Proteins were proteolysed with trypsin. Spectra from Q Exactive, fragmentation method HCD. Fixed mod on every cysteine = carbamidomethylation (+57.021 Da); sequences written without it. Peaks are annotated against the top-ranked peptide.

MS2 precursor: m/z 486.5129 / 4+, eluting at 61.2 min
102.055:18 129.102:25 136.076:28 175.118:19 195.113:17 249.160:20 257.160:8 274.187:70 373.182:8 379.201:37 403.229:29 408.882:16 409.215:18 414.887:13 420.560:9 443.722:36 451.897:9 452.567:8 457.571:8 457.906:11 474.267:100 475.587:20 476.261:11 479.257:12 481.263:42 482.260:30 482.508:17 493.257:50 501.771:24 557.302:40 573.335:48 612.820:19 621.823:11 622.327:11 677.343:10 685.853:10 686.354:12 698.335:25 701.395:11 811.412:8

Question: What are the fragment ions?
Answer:
- immonium E, 102.06
- y1, 175.12
- y2-NH3, 257.16
- y2, 274.19
- b3, 373.18
- b6²⁺, 379.20
- y3, 403.23
- b10³⁺, 414.89
- b7²⁺, 443.72
- b11³⁺, 457.57
- b11³⁺ 13C, 457.91
- y4, 474.27
- precursor-NH3⁴⁺, 482.26
- precursor-NH3⁴⁺ 13C, 482.51
- b8²⁺, 493.26
- b9²⁺, 557.30
- y5, 573.34
- b10-H2O²⁺, 612.82
- b10²⁺, 621.82
- b10²⁺ 13C, 622.33
- b11-NH3²⁺, 677.34
- b11²⁺, 685.85
- b11²⁺ 13C, 686.35
- y6, 701.40

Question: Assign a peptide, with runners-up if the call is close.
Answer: TRDRLDEVKEQVAEVR, 99%